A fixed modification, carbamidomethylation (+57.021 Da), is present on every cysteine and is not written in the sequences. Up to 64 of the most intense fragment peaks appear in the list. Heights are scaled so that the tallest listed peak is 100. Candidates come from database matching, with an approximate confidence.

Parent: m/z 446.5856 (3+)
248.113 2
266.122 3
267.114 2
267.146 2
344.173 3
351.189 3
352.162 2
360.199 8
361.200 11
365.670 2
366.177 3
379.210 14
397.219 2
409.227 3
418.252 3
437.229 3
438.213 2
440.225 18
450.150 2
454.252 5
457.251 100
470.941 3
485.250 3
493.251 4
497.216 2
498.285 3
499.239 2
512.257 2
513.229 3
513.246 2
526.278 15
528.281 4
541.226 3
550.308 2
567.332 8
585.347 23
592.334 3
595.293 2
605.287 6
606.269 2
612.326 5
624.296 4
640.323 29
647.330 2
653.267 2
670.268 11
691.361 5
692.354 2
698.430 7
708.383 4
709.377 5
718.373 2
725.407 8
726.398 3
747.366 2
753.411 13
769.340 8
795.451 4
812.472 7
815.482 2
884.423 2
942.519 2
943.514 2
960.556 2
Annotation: 360.199 is y(3) +GQR; 457.251 is y(4) +P; 585.347 is y(5) +K; 698.430 is y(6) +L; 812.472 is y(7) +N; 266.122 is b(2) +HQ; 379.210 is b(3) +L; 526.278 is b(4) +F; 640.323 is b(5) +N; 753.411 is b(6) +L; 440.225 is y(4)-NH3; 795.451 is y(7)-NH3; 942.519 is y(8)-NH3; 592.334 is y(10)-NH3++; 248.113 is b(2)-H2O; 361.200 is b(3)-H2O; 498.285 is a(4); 612.326 is a(5); 725.407 is a(6)
First choice: HQLFNLKPGQR
Confidence in the match: very high
Mods: none
Chemical formula: C60H96N20O15
Precursor mass error: -1.1 ppm
Explained intensity: 66%
Bond coverage: 7 of 10
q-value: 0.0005
Precursor neutral mass: 1336.735 Da
Residues whose order the peaks leave open: H1-Q2, G9-R11

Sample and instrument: Sample: Adineta vaga. Sample details: material: whole animal soluble protein extract. Digestion protease: trypsin. Instrument used: timsTOF Pro.